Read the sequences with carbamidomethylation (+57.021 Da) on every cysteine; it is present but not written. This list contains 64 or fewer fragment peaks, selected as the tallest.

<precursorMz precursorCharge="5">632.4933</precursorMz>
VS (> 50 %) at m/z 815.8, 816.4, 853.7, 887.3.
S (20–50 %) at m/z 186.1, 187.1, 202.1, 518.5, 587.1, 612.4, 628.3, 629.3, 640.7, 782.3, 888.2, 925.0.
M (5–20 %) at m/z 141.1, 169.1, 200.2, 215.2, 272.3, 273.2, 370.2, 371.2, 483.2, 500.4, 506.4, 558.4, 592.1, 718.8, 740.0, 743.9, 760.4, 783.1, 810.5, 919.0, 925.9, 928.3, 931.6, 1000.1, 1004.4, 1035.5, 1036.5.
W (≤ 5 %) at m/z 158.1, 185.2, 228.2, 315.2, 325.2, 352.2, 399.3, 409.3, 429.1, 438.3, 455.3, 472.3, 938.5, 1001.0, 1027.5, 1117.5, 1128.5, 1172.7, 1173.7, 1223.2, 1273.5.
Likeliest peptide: ANSNLTLTDTEHENTETDHPSSLQNHPR (secure, 98%)
Explained intensity: 54%; Bonds covered: 14 of 27; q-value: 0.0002; Protein's organism: Mus musculus; Observed mass: 3157.430 Da; Order taken from the database: A1-N2, S3-N4, T10-E11, E13-D18, S21-N25, P27-R28
Annotated peaks: 169.1: b2-NH3, 186.1: b2, 272.3: y2, 370.2: b4-NH3, 409.3: y3, 472.3: a5, 483.2: b5-NH3, 500.4: b5, 506.4: y4-NH3, 518.5: y9(2+), 587.1: y10(2+), 629.3: parent-H2O(5+), 743.9: y19(3+), 782.3: y20(3+), 815.8: y21(3+), 853.7: y22(3+), 887.3: y23(3+), 925.0: y24(3+), 931.6: y16(2+), 938.5: y8, 1000.1: y17(2+), 1035.5: y9, 1036.5: y9+i, 1223.2: y21(2+)

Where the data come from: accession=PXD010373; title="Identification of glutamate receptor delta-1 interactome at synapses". Sample from Mus musculus. The sample: strain: Swiss; material: brain synaptic membrane fraction; time: postnatal day 15; extract: immunoprecipitation, on-bead tryptic digest. The digesting enzyme was trypsin. MS/MS on Orbitrap Fusion Lumos, fragmentation by HCD. Fragment masses are of low resolution, good to about 0.5 m/z.